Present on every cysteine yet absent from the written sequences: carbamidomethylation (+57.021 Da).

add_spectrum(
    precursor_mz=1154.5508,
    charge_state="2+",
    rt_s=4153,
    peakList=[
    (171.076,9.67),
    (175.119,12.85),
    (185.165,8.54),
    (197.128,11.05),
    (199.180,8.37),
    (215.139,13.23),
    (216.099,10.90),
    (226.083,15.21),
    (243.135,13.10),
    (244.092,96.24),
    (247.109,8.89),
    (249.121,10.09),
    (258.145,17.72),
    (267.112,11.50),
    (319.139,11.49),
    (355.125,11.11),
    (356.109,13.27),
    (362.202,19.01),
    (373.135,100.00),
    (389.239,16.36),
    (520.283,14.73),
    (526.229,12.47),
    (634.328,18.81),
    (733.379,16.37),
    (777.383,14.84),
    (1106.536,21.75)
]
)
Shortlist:
1. NEEIGVGFNAATGEWVNMIEK: 90%
Calculated monoisotopic mass: 2307.0841 Da
Cleavages seen: 6 of 20
Protein: Chaperonin GroEL (groEL, P28598)
Location: 468-488
Organism: Bacillus subtilis
Observed mass: 2307.087 Da
Stretches of unproven order: N1-E2, I4-W15, I19-K21
Fragment assignments:
| m/z | ion |
|---|---|
| 215.14 | internal EI-CO |
| 216.10 | a2 |
| 226.08 | b2-H2O |
| 243.14 | internal EI |
| 244.09 | b2 |
| 258.15 | y2-H2O |
| 319.14 | internal GFN |
| 355.13 | b3-H2O |
| 356.11 | b3-NH3 |
| 373.14 | b3 |
| 389.24 | y3 |
| 520.28 | y4 |
| 634.33 | y5 |
| 733.38 | y6 |

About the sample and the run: The sample originates from Bacillus subtilis. The sample: extract: phosphopeptide enrichment. Protein digestion was performed with trypsin. The data come from TripleTOF 5600.